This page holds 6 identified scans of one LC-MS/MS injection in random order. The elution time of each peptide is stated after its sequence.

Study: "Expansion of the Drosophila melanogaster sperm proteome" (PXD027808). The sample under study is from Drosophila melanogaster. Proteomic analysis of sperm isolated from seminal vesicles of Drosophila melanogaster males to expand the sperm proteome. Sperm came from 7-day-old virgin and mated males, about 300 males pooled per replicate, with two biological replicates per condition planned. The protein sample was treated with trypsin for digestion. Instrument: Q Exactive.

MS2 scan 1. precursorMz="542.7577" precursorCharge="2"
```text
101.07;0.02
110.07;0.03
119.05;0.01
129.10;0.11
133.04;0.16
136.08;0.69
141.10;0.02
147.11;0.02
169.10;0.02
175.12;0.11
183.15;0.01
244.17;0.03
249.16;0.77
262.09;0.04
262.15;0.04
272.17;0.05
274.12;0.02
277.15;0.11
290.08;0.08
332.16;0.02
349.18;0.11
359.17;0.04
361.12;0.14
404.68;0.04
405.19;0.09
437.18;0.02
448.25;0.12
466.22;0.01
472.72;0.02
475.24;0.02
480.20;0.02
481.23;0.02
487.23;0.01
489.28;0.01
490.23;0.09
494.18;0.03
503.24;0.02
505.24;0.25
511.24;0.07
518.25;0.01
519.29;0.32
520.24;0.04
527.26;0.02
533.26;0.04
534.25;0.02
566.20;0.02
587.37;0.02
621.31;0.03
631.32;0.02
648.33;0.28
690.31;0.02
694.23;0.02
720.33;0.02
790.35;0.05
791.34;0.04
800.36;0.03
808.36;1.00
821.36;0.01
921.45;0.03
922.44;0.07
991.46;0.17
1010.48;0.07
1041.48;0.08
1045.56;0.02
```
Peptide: YIC[+57.0215]EAVSSR
How sure: confident
Alternatives: n/a
Explained peaks:
* 175.12 = y1
* 262.15 = y2
* 349.18 = y3
* 448.25 = y4
* 519.29 = y5
* 648.33 = y6
* 808.36 = y7
* 404.68 = y7 2+
* 921.45 = y8
* 277.15 = b2
* 437.18 = b3
* 332.16 = y3-NH3
* 790.35 = y7-H2O
* 249.16 = a2
* 534.25 = parent-NH3 2+
* 262.09 = internal C[+57.0215]E-CO
* 274.12 = internal IC[+57.0215]
* 290.08 = internal C[+57.0215]E
* 361.12 = internal C[+57.0215]EA
* 133.04 = immonium C(cam)
* 136.08 = immonium Y
tR = 37.4 min

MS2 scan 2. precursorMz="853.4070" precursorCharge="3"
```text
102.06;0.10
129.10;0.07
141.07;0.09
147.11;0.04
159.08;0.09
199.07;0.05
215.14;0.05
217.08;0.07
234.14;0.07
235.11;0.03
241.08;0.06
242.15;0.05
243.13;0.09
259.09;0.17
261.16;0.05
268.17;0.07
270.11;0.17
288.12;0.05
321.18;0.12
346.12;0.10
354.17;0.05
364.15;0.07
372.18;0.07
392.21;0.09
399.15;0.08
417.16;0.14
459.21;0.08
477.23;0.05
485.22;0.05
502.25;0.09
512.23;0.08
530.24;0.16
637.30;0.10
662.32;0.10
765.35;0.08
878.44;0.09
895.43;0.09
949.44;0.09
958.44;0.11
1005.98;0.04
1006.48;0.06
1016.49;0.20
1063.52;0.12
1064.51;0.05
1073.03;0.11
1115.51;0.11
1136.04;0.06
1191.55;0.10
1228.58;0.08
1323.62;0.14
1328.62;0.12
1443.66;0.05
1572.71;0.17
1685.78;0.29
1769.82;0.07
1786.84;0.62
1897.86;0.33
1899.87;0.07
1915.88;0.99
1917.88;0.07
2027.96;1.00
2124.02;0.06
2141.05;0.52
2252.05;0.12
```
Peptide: ASEELIETLEDHQGQLQNMASSK
How sure: confident
Alternatives: n/a
Explained peaks:
* 147.11 = y1
* 234.14 = y2
* 321.18 = y3
* 392.21 = y4
* 637.30 = y6
* 765.35 = y7
* 878.44 = y8
* 1063.52 = y10
* 1443.66 = y13
* 1572.71 = y14
* 1685.78 = y15
* 1786.84 = y16
* 1915.88 = y17
* 958.44 = y17 2+
* 1136.04 = y20 2+
* 159.08 = b2
* 288.12 = b3
* 417.16 = b4
* 530.24 = b5
* 129.10 = y1-H2O
* 1769.82 = y16-NH3
* 1897.86 = y17-H2O
* 949.44 = y17-H2O 2+
* 1005.98 = y18-H2O 2+
* 1006.48 = y18-NH3 2+
* 1191.55 = y21-H2O 2+
* 141.07 = b2-H2O
* 270.11 = b3-H2O
* 399.15 = b4-H2O
* 512.23 = b5-H2O
* 502.25 = a5
* 199.07 = internal SE-H2O
* 215.14 = internal TL
* 217.08 = internal SE
* 241.08 = internal EE-H2O
* 242.15 = internal QL
* 243.13 = internal EL
* 259.09 = internal EE
* 346.12 = internal SEE
* 354.17 = internal EEL-H2O
* 372.18 = internal EEL
* 459.21 = internal SEEL
* 102.06 = immonium E
tR = 70.2 min

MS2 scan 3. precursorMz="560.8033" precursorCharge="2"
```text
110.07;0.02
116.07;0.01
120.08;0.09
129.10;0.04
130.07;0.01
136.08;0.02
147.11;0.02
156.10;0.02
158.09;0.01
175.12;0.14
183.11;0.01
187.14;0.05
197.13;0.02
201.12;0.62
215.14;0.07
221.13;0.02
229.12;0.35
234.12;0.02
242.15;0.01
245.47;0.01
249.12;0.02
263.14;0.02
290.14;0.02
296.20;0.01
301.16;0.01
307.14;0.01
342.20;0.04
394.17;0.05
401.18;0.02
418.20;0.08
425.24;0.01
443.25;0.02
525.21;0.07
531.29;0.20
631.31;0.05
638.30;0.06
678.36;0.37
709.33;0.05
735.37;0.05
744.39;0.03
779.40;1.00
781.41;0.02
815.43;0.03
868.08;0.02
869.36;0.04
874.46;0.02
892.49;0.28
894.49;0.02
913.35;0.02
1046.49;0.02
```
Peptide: DLITFLQDR
How sure: confident
Alternatives: n/a
Explained peaks:
* 175.12 = y1
* 290.14 = y2
* 418.20 = y3
* 531.29 = y4
* 678.36 = y5
* 779.40 = y6
* 892.49 = y7
* 229.12 = b2
* 342.20 = b3
* 443.25 = b4
* 158.09 = y1-NH3
* 401.18 = y3-NH3
* 425.24 = b4-H2O
* 201.12 = a2
* 187.14 = internal IT-CO
* 197.13 = internal IT-H2O
* 215.14 = internal IT
* 221.13 = internal TF-CO
* 242.15 = internal LQ
* 249.12 = internal TF
* 120.08 = immonium F
tR = 83.8 min

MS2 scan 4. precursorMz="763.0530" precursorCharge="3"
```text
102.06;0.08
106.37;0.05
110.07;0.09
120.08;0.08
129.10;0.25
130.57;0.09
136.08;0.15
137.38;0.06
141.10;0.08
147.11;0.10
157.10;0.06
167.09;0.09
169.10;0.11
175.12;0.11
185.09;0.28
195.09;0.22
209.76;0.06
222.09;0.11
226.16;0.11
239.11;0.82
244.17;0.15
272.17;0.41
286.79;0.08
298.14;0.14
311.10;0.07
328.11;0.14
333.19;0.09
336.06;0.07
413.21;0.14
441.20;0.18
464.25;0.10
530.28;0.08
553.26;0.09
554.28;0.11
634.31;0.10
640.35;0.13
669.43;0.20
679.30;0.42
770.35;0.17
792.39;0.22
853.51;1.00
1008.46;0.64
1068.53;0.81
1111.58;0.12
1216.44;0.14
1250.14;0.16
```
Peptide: THPDDIITDPAEEPSPSIKPK
How sure: confident
Alternatives: n/a
Explained peaks:
* 147.11 = y1
* 244.17 = y2
* 669.43 = y6
* 853.51 = y8
* 1111.58 = y10
* 640.35 = y12 2+
* 239.11 = b2
* 679.30 = b6
* 792.39 = b7
* 1008.46 = b9
* 553.26 = b10 2+
* 129.10 = y1-H2O
* 226.16 = y2-H2O
* 141.10 = internal PA-CO
* 157.10 = internal PS-CO
* 169.10 = internal PA
* 185.09 = internal PS
* 298.14 = internal PAE
* 328.11 = internal PDD
* 441.20 = internal PDDI
* 554.28 = internal PDDII
* 102.06 = immonium E
* 110.07 = immonium H
tR = 52.3 min

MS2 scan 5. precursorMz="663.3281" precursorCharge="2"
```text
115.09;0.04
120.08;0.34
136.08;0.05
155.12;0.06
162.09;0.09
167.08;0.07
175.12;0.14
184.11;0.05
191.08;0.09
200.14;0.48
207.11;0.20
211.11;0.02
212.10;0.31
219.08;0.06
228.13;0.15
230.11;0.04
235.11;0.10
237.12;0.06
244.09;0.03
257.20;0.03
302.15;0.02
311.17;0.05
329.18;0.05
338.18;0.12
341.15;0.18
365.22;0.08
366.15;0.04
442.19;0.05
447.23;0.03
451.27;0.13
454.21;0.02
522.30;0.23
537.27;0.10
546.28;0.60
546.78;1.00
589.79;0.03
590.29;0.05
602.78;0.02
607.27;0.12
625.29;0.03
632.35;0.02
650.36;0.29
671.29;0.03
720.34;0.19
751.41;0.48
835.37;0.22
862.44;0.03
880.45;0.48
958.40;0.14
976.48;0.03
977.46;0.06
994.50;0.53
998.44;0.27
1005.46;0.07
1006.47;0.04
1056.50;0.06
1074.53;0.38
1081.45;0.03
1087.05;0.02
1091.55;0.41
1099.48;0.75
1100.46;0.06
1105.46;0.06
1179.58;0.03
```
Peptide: FSPNETQALYR
How sure: confident
Alternatives: n/a
Explained peaks:
* 175.12 = y1
* 338.18 = y2
* 451.27 = y3
* 522.30 = y4
* 650.36 = y5
* 751.41 = y6
* 880.45 = y7
* 994.50 = y8
* 1091.55 = y9
* 546.28 = y9 2+
* 589.79 = y10 2+
* 235.11 = b2
* 862.44 = y7-H2O
* 976.48 = y8-H2O
* 977.46 = y8-NH3
* 1074.53 = y9-NH3
* 537.27 = y9-H2O 2+
* 207.11 = a2
* 184.11 = internal PN-CO
* 212.10 = internal PN
* 230.11 = internal TQ
* 244.09 = internal NE
* 341.15 = internal PNE
* 442.19 = internal PNET
* 120.08 = immonium F
* 136.08 = immonium Y
Likely also present: NITYDLC[+57.0215]NTGR, 2+, precursor 663.81. Ions: b2 228.13, b3 329.18, y4 447.23, y5 607.27, y6 720.34, y7 835.37, y8 998.44, y9 1099.48
tR = 51.4 min

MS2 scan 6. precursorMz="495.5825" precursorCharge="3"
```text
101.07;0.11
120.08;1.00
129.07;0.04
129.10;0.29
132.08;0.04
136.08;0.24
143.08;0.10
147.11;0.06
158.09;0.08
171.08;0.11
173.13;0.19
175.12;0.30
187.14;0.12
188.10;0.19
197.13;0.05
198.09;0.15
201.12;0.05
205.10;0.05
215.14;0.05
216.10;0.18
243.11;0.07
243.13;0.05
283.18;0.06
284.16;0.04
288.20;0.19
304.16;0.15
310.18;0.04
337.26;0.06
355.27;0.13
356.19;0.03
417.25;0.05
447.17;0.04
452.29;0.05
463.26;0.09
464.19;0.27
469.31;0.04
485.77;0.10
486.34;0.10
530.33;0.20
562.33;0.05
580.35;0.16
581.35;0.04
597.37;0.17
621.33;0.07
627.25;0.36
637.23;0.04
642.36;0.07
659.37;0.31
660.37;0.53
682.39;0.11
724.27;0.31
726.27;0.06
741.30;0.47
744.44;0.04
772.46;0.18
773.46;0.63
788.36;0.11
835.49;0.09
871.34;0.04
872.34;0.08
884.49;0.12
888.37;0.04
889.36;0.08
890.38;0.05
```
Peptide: KLINQFNYC[+57.0215]ER
How sure: confident
Alternatives: n/a
Explained peaks:
* 175.12 = y1
* 304.16 = y2
* 464.19 = y3
* 627.25 = y4
* 741.30 = y5
* 888.37 = y6
* 355.27 = b3
* 469.31 = b4
* 597.37 = b5
* 744.44 = b6
* 158.09 = y1-NH3
* 447.17 = y3-NH3
* 724.27 = y5-NH3
* 871.34 = y6-NH3
* 337.26 = b3-H2O
* 452.29 = b4-NH3
* 580.35 = b5-NH3
* 243.11 = internal NQ
* 356.19 = internal INQ
* 101.07 = immonium Q
* 120.08 = immonium F
* 136.08 = immonium Y
tR = 54.9 min